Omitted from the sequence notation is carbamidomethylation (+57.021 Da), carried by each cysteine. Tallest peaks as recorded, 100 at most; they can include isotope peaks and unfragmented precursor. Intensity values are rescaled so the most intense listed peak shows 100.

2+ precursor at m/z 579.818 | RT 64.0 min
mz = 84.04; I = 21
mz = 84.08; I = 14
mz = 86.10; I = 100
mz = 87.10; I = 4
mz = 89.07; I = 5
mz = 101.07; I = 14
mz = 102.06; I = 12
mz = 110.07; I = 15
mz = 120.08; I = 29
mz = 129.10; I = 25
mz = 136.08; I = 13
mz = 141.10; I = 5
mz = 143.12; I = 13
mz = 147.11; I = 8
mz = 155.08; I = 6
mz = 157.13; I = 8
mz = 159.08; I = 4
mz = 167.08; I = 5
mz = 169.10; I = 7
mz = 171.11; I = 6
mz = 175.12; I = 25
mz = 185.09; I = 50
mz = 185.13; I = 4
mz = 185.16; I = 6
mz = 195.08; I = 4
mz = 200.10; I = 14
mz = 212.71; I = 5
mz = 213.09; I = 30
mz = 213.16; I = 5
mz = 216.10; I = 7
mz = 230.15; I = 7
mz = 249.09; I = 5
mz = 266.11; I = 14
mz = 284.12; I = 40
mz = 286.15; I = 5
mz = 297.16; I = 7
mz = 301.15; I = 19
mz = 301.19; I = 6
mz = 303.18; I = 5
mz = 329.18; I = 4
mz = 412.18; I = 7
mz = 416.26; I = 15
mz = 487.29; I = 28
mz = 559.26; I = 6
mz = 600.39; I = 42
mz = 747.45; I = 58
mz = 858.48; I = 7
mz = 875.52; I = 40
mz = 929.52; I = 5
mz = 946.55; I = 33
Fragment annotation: y1 175.12 | y2 303.18 | y3 416.26 | y4 487.29 | y5 600.39 | y6 747.45 | y7 875.52 | y8 946.55 | b2 213.09 | b3 284.12 | b4 412.18 | b5 559.26 | y2-17 286.15 | y7-17 858.48 | y8-17 929.52 | b2-18 195.08 | b3-18 266.11 | a2 185.09 | internal PA-28 141.10 | internal IA-28 157.13 | internal PA 169.10 | internal IA 185.13 | internal AQ 200.10 | internal PAQ 297.16 | immonium Q-17 84.04 | immonium L/I 86.10 | immonium Q 101.07 | immonium F 120.08 | immonium L/I 13C 87.10
First choice: DPAQFIALQR (confidence 99%)
PTMs: none
Calculated mass: 1157.6193 Da
Bond coverage: 8 of 9
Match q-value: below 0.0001

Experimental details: The sample was obtained from Microbacterium sp. Conditions of this sample: strain: HG3. Cleaved with trypsin. What were the spectra measured on? Q Exactive HF.